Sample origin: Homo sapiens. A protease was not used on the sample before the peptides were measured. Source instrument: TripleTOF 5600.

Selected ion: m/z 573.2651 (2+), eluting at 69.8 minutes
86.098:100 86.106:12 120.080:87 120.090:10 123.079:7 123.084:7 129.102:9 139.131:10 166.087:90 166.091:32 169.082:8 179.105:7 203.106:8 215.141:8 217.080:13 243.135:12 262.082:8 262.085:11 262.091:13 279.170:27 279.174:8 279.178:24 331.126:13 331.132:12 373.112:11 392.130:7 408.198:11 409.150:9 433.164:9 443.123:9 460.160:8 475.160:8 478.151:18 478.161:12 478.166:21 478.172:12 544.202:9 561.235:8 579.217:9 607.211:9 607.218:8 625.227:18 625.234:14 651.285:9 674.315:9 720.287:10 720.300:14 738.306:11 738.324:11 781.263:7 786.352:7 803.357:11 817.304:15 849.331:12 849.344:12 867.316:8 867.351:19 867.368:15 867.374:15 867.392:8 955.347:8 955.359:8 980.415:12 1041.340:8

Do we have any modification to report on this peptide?
Yes. Present: oxidation on M4.

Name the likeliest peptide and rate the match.
SENM(+15.99)FLELF, probability 0.99

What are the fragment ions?
86.098 -> imm L/I | 120.080 -> imm F | 166.087 -> y1 | 217.080 -> b2 | 243.135 -> LE internal | 262.085 -> NM(+15.99) internal | 279.170 -> y2 | 331.126 -> b3 | 409.150 -> NM(+15.99)F internal | 478.161 -> b4 | 607.218 -> b5-18 | 625.227 -> b5 | 674.315 -> b6-64 | 720.300 -> b6-18 | 738.306 -> b6 | 803.357 -> b7-64 | 849.344 -> b7-18 | 867.351 -> b7

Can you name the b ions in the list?
b2, b3, b4, b5, b6 and b7.

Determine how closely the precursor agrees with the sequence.
From the calculated m/z, 573.2628, an error of +4.0 ppm follows.